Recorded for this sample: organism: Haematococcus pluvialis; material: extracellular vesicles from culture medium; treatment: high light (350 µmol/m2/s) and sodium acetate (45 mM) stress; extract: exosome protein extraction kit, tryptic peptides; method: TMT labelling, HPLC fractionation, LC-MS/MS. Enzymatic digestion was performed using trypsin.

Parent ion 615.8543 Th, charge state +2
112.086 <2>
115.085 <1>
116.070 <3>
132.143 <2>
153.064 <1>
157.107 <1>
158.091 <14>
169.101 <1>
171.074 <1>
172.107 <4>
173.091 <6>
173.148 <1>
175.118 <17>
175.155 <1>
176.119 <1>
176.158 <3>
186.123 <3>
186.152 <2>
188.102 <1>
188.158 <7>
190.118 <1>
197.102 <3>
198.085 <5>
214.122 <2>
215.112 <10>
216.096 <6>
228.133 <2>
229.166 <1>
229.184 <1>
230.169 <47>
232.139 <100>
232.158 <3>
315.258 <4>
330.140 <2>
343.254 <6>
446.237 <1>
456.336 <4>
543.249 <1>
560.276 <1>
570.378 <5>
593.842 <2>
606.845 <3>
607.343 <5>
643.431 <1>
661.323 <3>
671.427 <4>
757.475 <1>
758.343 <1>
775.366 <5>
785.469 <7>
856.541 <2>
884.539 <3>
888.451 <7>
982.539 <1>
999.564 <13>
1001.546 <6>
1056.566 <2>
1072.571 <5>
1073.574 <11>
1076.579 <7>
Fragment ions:
y1 175.118
y2 232.139
y4 446.237
y5 560.276
y6 661.323
y7 775.366
y8 888.451
b1 343.254
b2 456.336
b3 570.378
b4 671.427
b5 785.469
b6 884.539
b7 999.564
y1-H2O 157.107
y1-NH3 158.091
y2-NH3 215.112
y3-NH3 330.140
y5-NH3 543.249
y7-NH3 758.343
b7-NH3 982.539
a1 315.258
a4 643.431
a5 757.475
a6 856.541
prec-H2O²⁺ 606.845
prec-NH3²⁺ 607.343
internal NT-CO 188.102
internal NT-H2O 198.085
internal NT 216.096
internal LN 228.133
immonium R-NH3 112.086
tag ion 230.169
y1 13C 176.119
Possible peptides:
* (tmt)-LLNTNVDGR [almost certain]
Monoisotopic mass: 1229.6931 Da; Error: +0.8 ppm; Intensity explained: 78%; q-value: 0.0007